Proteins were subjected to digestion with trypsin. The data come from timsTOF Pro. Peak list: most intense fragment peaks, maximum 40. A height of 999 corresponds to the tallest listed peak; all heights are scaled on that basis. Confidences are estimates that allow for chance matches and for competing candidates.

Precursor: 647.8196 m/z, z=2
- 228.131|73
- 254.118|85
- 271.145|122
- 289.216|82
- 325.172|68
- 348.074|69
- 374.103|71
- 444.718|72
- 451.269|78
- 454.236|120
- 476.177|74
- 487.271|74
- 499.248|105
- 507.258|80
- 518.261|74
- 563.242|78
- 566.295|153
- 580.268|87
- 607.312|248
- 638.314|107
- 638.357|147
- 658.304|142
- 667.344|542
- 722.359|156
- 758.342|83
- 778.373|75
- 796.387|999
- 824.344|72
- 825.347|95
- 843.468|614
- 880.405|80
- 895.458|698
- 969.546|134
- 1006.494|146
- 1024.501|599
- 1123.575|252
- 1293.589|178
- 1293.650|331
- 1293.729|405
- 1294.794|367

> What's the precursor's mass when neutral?
With 1.00728 as the proton mass, (m/z − 1.00728) × 2 = 1293.625 Da.

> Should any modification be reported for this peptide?
Nope.

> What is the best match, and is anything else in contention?
1. GNVEVETDYIR - 99%

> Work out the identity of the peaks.
b3-NH3 (254.12) | b3 (271.15) | y5-H2O^2+ (325.17) | y3 (451.27) | b5 (499.25) | y4 (566.30) | y5 (667.34) | y6-H2O (778.37) | y6 (796.39) | y7 (895.46) | y8-H2O (1006.49) | y8 (1024.50) | y9 (1123.58)

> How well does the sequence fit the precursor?
m/z (calc) = 647.8173; error = +3.5 ppm.

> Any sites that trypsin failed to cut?
Missed sites: 0.

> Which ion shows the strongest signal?
The peak at m/z 796.387 is y6: the last 6 residues (ETDYIR), charge 1+.